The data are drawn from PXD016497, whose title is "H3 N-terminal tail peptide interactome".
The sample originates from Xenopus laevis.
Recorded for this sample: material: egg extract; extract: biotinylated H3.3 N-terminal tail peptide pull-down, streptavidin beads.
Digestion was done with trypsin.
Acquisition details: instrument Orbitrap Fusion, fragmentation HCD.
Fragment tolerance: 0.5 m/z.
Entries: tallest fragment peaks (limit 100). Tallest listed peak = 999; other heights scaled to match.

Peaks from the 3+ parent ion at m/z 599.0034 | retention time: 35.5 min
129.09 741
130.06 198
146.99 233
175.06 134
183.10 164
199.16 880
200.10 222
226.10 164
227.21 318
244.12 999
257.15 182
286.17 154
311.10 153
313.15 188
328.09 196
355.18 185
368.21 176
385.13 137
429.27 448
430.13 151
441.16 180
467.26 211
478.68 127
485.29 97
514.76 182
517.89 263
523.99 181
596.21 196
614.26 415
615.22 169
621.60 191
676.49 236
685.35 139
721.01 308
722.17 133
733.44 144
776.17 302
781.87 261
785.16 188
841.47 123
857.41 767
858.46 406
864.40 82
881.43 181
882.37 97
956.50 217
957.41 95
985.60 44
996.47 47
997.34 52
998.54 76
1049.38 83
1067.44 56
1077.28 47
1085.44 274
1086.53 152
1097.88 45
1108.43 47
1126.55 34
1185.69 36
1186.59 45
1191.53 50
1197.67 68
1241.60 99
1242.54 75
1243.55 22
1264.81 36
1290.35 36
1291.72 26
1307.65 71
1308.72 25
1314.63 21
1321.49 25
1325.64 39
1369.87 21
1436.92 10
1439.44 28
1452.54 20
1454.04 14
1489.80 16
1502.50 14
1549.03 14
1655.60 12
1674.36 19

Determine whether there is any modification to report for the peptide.
No.

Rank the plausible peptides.
LLQAQGVEVPSKDSVPK
Estimated confidence: 0.99

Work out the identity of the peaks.
146.99 y1 | 244.12 y2 | 857.41 y8 | 429.27 y8++ | 956.50 y9 | 478.68 y9++ | 1085.44 y10 | 1241.60 y12 | 621.60 y12++ | 1369.87 y13 | 685.35 y13++ | 721.01 y14++ | 785.16 y15++ | 841.47 y16++ | 227.21 b2 | 355.18 b3 | 129.09 y1-H2O | 226.10 y2-H2O | 1067.44 y10-H2O | 676.49 y13-H2O++ | 199.16 a2 | 776.17 b15++ or y15-H2O++ | 858.46 y8 isotope | 957.41 y9 isotope | 1086.53 y10 isotope | 1242.54 y12 isotope

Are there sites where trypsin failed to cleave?
1 in total, after K12.

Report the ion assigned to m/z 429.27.
At m/z 429.27: y8++, corresponding to the last 8 residues (PSKDSVPK), charge 2+.